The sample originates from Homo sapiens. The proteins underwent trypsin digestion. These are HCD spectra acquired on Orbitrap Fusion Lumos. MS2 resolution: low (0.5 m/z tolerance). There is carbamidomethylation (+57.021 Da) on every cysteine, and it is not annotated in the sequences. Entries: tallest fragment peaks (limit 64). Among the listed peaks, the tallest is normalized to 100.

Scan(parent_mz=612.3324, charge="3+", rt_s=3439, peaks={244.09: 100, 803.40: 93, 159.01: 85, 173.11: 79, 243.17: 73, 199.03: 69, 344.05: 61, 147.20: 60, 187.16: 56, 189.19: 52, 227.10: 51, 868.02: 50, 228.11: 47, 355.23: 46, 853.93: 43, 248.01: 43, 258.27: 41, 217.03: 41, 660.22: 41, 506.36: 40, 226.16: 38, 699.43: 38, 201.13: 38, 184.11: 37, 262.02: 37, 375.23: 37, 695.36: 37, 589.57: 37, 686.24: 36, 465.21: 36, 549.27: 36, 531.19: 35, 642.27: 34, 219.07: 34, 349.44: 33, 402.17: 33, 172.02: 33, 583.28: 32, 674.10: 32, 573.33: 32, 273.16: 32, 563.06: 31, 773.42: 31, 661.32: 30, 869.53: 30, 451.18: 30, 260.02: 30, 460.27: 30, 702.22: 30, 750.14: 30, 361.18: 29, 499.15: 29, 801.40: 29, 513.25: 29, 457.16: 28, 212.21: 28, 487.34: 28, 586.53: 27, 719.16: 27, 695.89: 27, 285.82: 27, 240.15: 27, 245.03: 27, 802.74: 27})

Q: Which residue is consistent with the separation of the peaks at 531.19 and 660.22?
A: The distance between the peaks is 129.03, which fits the residue mass of glutamate (E), 129.04.

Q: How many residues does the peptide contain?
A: A total of 16 residues.

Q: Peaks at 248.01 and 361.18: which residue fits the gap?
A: The gap is 113.17, which matches leucine or isoleucine (L/I), residue mass 113.08.

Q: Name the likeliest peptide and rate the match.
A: SEDKAEIMKTLEVLTK (0.99)

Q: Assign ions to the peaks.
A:
| m/z | ion |
|---|---|
| 147.20 | y(1) |
| 248.01 | y(2) |
| 361.18 | y(3) |
| 460.27 | y(4) |
| 803.40 | y(7) |
| 217.03 | b(2) |
| 531.19 | b(5) |
| 660.22 | b(6) |
| 513.25 | b(5)-H2O |
| 801.40 | y(14)-NH3(2+) or y(14)-H2O(2+) |